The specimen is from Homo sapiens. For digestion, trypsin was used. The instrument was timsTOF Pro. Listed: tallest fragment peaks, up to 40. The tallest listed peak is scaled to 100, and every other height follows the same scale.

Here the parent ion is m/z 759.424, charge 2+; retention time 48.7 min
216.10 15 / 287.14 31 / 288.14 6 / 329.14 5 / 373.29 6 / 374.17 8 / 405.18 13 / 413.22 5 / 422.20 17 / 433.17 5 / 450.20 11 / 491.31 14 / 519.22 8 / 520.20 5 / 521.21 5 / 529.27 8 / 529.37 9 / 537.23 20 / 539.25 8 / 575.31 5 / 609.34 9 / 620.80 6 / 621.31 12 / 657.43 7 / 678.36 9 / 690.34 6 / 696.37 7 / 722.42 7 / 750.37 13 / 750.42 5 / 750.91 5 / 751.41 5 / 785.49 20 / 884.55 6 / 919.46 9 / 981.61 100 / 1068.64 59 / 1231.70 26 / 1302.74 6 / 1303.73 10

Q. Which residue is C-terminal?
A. K = lysine.

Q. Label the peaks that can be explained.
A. y3 (373.29) | y5 (529.37) | y6 (657.43) | y7 (785.49) | y8 (884.55) | y9 (981.61) | y9^2 (491.31) | y10 (1068.64) | y11 (1231.70) | y12 (1302.74) | b2 (216.10) | b3 (287.14) | b4 (450.20) | b5 (537.23) | b4-NH3 (433.17) | b5-H2O (519.22) | b5-NH3 (520.20) | a4 (422.20) | precursor-H2O^2 (750.42) | precursor-NH3^2 (750.91) | internal-VQQG (413.22) | internal-PVQQGV (609.34) | precursor-NH3^2 iso1 (751.41)

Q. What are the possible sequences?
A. TNAYSPVQQGVIIK
Estimated confidence: 0.99

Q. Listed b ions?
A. b2, b3, b4 and b5.

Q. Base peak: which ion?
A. Assignment for m/z 981.61: y9, i.e. the last 9 residues (PVQQGVIIK), charge 1+.